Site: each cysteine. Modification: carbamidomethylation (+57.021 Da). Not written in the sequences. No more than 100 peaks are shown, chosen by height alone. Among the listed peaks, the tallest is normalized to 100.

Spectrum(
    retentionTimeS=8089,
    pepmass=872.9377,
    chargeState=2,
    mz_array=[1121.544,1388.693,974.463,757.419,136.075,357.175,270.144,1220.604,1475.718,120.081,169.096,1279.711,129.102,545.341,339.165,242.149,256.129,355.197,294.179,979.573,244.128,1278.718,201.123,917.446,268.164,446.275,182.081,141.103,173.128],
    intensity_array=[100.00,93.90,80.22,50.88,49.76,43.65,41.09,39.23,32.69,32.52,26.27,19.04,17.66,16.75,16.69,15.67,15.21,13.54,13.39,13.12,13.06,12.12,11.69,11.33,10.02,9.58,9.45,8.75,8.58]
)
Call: (ac)-AGVSPAVFGCPDVTLGR (firm)
Molecular formula: C76H121N21O24S | Error: -0.3 ppm | Explained intensity: 84% | Bonds covered: 9 of 16 | Neutral mass: 1743.861 Da
Fragment assignments: immonium F 120.081; int(PA-28) 141.103; int(PA) 169.096; int(VT-28) 173.128; int(VT) 201.123; a3 242.149; int(GVS) 244.128; int(SPA) 256.129; int(PAV) 268.164; b3 270.144; b4-18 339.165; int(VSPA) 355.197; b4 357.175; y4 446.275; y5 545.341; y7 757.419; y8 917.446; y9 974.463; y10 1121.544; y11 1220.604; y13 1388.693; y14 1475.718

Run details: Digestion: trypsin. Source instrument: Q Exactive Plus.